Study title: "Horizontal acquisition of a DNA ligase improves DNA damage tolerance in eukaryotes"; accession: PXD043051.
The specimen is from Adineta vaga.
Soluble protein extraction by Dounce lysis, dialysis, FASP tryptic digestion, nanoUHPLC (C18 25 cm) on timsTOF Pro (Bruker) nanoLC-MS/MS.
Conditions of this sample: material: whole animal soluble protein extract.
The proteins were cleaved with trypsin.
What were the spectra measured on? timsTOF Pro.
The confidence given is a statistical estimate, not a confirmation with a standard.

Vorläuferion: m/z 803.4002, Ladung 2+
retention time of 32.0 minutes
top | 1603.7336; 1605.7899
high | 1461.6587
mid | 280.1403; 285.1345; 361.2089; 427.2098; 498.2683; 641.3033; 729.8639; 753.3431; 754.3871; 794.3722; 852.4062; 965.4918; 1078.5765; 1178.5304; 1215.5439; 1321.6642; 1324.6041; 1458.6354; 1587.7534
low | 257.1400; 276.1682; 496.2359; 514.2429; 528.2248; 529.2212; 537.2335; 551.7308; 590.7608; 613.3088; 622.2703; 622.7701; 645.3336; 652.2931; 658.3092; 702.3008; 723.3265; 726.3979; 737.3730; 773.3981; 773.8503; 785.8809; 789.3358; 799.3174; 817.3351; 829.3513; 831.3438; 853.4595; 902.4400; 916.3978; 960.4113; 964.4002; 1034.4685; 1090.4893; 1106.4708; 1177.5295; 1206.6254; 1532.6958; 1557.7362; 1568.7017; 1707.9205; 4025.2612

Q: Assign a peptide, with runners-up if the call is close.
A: FHDQLIVTSSSDTR
ID confidence: almost certain
Other candidates: none found

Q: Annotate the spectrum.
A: 276.17: y2+; 652.29: y6+; 753.34: y7+; 852.41: y8+; 965.49: y9+; 1078.58: y10+; 1206.63: y11+; 1321.66: y12+; 729.86: y13++; 285.13: b2+; 528.22: b4+; 641.30: b5+; 754.39: b6+; 853.46: b7+; 737.37: b6-NH3+; 257.14: a2+; 613.31: a5+; 726.40: a6+; 1605.79: precursor+

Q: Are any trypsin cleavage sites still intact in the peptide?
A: No.

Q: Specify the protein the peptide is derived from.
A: EIPR1-like beta-propeller domain-containing protein (EDS130_LOCUS16555, A0A814J2W6, Adineta ricciae), residues 288 to 301 (not unique: other genes encoding it, 5).

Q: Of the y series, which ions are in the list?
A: y2, y6, y7, y8, y9, y10, y11, y12 and y13.

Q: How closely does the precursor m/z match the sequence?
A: Referenced to the computed m/z of 803.3970, the error is +4.0 ppm.